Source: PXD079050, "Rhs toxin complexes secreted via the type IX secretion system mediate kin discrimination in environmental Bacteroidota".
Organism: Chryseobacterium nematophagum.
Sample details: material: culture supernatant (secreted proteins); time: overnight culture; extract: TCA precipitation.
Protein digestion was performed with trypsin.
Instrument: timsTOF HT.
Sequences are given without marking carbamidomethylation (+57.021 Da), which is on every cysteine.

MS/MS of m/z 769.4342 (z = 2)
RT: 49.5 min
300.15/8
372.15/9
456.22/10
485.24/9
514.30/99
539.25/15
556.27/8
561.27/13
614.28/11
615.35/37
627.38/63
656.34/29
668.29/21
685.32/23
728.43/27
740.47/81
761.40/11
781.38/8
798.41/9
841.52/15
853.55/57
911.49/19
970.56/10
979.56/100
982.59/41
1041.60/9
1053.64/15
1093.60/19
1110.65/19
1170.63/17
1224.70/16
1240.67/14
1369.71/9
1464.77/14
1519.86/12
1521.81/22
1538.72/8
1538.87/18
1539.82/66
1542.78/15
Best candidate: ALENGAEIIIPLER, 99%
PTMs: none; Calculated mass: 1536.8512 Da; Precursor mass error: +1.7 ppm; Matched intensity: 50%; Bond coverage: 8 of 13; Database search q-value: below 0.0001; Order not shown by the fragments: A1-E3, P11-R14
Assigned peaks:
372.15,internal ENGA
485.24,b5
514.30,y4
539.25,b6-NH3
556.27,b6
627.38,y5
668.29,b7-NH3
685.32,b7
740.47,y6
798.41,b8
853.55,y7
911.49,b9
982.59,y8
1053.64,y9
1110.65,y10
1224.70,y11